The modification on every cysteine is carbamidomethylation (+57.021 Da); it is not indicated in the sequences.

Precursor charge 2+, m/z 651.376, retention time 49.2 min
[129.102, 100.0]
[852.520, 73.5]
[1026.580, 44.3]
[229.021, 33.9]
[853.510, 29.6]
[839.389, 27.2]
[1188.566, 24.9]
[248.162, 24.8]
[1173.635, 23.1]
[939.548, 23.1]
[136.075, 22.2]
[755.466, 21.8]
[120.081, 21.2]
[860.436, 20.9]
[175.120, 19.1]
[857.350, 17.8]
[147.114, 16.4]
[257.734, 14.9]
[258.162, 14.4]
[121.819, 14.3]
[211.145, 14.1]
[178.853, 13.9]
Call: KFSSPPPLSITK (0.99)
Elemental formula: C61H100N14O17
Monoisotopic mass: 1300.7391 Da
Backbone bonds with an ion: 7 of 11
Source protein: Ras-specific guanine nucleotide-releasing factor 1 (RASGRF1, Q13972)
Protein's organism: Homo sapiens
Order not fixed by the main ion series: P6-I10
Marked peaks: 129.102 [y1-18] | 852.520 [y8] | 1026.580 [y10] | 248.162 [y2] | 1173.635 [y11] | 939.548 [y9] | 755.466 [y7] | 120.081 [imm F] | 147.114 [y1] | 258.162 [b2-18] | 211.145 [internal PL]

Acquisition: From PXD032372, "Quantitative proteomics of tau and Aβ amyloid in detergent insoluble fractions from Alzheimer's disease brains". The sample derives from Homo sapiens. Sample details: material: frontal cortex; clinical group: Alzheimer's disease. Protease used: trypsin. Peptides were fragmented with HCD and the spectra were recorded on Orbitrap Eclipse.